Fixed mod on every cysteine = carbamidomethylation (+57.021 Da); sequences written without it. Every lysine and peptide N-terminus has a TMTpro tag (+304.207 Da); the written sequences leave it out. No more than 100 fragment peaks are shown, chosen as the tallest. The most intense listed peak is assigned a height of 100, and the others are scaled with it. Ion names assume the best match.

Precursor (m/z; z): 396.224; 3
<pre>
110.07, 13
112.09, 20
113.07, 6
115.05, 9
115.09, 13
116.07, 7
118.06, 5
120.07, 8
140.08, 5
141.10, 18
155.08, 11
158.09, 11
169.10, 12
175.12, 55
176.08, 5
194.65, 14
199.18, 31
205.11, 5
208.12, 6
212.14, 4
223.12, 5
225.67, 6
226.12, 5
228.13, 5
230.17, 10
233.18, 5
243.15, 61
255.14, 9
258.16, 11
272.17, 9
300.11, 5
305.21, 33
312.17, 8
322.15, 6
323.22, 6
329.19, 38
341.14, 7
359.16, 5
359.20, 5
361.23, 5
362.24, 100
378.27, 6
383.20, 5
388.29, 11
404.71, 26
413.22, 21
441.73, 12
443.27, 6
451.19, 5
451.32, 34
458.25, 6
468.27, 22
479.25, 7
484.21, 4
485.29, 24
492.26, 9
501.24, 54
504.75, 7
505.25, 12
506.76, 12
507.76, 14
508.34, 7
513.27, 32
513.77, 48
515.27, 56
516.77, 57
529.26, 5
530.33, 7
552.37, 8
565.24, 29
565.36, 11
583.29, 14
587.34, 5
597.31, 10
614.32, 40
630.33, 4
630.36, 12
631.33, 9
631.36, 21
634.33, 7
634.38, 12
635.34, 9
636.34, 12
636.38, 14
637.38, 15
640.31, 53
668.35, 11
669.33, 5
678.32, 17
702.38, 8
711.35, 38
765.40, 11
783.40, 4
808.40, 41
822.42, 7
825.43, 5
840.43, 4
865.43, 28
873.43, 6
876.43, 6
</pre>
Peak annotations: 112.09 imm(R-NH3) | 158.09 y1-NH3 | 175.12 y1 | 226.12 internal PAG | 243.15 y4 2+ | 255.14 y2-NH3 | 272.17 y2 | 305.21 whole tag | 312.17 y3-NH3 | 329.19 y3 | 341.14 internal PAGD | 362.24 b1 | 404.71 y8-NH3 2+ | 413.22 y8 2+ | 458.25 b7 2+ | 468.27 y4-NH3 | 485.29 y4 | 530.33 b3 | 583.29 y5-NH3 | 587.34 b4 | 640.31 y6-NH3 | 702.38 b5 | 711.35 y7-NH3 | 808.40 y8-NH3 | 825.43 y8
Best candidate: GPAGDRGPR
ID confidence: confident, 99%
Elemental formula: C43[13C]7H84N16[15N]2O15
Intensity explained: 39%
Protein match: Collagen alpha-2(I) chain (COL1A2, P08123)
Location: 33-41

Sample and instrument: In terms of species, the sample is from Homo sapiens. Proteins were proteolysed with trypsin. MS2 spectra: HCD, acquired on Orbitrap Exploris 480.